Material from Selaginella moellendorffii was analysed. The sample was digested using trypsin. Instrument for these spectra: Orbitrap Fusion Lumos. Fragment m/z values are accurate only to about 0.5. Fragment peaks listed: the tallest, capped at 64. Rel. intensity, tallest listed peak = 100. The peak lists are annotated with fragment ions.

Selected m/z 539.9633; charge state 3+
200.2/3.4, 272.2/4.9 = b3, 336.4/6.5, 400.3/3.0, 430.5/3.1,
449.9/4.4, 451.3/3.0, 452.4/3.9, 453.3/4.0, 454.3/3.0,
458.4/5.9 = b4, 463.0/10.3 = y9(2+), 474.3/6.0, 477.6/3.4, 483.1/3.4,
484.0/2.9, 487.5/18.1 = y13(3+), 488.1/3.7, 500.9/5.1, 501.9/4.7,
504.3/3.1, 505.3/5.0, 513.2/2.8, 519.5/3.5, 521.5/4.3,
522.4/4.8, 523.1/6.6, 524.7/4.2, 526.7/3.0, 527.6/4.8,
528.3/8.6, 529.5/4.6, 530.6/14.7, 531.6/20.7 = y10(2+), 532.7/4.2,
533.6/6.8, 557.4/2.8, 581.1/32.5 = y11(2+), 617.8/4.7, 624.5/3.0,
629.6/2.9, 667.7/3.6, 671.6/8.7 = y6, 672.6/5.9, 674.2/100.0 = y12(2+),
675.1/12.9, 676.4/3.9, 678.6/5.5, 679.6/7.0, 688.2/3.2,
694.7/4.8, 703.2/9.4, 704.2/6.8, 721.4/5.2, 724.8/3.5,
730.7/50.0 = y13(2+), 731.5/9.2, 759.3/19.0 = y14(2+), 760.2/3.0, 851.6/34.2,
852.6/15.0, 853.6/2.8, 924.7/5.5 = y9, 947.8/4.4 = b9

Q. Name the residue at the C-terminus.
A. That is lysine (K).

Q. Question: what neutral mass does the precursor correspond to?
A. (m/z − 1.00728) × 3 = 1616.868 Da.

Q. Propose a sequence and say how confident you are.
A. TGLWVHPGVPEAVQK (firm, 99%)

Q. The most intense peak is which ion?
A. The peak at m/z 674.2 belongs to y12(2+), i.e. the last 12 residues (WVHPGVPEAVQK), charge 2+.

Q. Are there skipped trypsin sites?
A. No site was missed.

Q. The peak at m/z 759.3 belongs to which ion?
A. The peak at m/z 759.3 is y14(2+): the last 14 residues (GLWVHPGVPEAVQK), charge 2+.